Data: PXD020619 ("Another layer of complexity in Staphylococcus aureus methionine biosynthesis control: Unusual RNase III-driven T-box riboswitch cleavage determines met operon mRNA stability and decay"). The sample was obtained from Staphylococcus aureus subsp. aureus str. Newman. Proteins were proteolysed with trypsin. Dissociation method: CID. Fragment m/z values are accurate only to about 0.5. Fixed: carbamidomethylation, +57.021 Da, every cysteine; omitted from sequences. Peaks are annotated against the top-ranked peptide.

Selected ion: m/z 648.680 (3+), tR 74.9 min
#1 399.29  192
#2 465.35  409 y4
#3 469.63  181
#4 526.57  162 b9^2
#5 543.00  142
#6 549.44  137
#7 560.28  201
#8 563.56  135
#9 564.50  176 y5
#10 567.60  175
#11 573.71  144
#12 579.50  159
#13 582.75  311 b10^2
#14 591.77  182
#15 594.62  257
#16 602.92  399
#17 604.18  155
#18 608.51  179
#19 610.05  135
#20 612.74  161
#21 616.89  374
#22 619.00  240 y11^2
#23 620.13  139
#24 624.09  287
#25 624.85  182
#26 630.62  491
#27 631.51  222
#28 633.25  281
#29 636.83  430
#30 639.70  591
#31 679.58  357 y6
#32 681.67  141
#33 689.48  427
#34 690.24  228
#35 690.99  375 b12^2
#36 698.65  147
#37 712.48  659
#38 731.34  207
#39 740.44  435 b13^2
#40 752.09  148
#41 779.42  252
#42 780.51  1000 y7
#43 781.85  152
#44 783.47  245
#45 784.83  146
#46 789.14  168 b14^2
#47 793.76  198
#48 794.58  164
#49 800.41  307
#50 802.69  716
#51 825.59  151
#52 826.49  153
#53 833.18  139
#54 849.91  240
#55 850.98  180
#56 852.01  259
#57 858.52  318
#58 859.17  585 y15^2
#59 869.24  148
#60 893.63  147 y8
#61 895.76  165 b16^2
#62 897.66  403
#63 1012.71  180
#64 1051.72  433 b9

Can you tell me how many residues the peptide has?
Number of residues: 17.

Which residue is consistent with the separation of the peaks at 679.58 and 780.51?
A gap of 100.93 fits threonine (T), residue mass 101.05.

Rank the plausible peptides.
NLESQK[+8.0142]DDLITDVPVNK[+8.0142]
Confidence: 99%
Other candidates: none close

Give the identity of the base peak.
m/z 780.51, ion y7, the last 7 residues (TDVPVNK), charge 1+.

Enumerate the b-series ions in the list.
b9, b10, b12, b13, b14 and b16.

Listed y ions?
y4, y5, y6, y7, y8, y11 and y15.